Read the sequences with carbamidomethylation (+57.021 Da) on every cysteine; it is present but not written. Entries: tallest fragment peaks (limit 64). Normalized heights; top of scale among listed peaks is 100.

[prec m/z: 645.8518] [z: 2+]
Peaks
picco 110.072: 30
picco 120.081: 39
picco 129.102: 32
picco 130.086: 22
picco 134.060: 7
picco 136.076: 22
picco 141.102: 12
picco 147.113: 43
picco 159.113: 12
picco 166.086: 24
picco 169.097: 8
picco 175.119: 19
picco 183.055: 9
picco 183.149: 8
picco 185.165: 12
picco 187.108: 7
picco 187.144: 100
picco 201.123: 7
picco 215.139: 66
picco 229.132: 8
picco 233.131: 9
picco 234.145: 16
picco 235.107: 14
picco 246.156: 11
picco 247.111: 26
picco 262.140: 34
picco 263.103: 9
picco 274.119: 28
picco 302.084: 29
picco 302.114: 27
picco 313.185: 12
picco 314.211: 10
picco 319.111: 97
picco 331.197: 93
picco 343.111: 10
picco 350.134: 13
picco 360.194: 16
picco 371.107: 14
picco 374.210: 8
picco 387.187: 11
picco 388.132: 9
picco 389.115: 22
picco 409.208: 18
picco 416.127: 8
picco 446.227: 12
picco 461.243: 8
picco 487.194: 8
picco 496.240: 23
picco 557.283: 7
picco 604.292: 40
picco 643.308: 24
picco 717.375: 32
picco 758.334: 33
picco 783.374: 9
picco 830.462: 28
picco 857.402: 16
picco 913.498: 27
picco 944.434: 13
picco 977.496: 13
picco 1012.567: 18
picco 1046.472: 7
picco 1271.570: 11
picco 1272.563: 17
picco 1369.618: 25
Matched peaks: 147.113 y1+ +K, 234.145 y2+ +S, 331.197 y3+ +P, 446.227 y4+ +D, 604.292 y6+ +GT, 717.375 y7+ +L, 830.462 y8+ +L, 977.496 y9+ +M(ox), 215.139 b2+ +TL, 314.211 b3+ +V, 461.243 b4+ +M(ox), 129.102 y1-H2O+, 130.086 y1-NH3+, 313.185 y3-H2O+, 913.498 y9-CH4SO+, 1012.567 y10-CH4SO+, 187.144 a2+, 360.194 internal LVM(ox), 374.210 internal M(ox)LL, 387.187 internal LGTD
Likeliest peptide: TLVM(ox)LLGTDPSK
Confidence: 99%
Mods: oxidation on M4 | Precursor mass error: -0.8 ppm | Share of listed intensity explained: 43% | Bond coverage: 9 of 11 | Precursor neutral mass: 1289.689 Da

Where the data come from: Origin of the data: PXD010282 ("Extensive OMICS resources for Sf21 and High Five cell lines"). The study's record names Spodoptera frugiperda and Trichoplusia ni. Proteins were proteolysed with trypsin. Peaks come from MaxQuant's processed lists, in which most multiply charged fragments are given as 1+.